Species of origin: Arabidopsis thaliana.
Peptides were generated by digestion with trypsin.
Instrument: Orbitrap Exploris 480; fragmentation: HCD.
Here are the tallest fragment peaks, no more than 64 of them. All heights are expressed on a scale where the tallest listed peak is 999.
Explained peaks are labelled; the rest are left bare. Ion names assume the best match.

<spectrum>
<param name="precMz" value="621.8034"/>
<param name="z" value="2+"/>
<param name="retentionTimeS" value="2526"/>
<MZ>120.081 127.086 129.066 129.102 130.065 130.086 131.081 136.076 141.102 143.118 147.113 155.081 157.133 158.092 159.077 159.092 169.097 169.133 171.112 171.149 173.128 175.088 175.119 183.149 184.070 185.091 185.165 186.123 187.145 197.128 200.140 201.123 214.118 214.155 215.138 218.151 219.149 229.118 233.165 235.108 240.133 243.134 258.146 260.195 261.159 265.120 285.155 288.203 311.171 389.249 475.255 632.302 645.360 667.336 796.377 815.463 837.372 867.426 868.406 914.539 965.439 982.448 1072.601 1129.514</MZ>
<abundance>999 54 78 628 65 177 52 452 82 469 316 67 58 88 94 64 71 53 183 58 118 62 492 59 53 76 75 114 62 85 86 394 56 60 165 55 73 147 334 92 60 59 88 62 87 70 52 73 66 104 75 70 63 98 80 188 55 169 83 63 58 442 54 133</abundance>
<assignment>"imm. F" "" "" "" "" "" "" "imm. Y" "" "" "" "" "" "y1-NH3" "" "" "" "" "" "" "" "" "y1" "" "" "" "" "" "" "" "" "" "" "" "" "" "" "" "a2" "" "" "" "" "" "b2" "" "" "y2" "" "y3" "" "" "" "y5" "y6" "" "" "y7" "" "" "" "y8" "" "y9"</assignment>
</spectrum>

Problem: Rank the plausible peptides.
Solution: LFDAEYDTLR
Conf.: 99%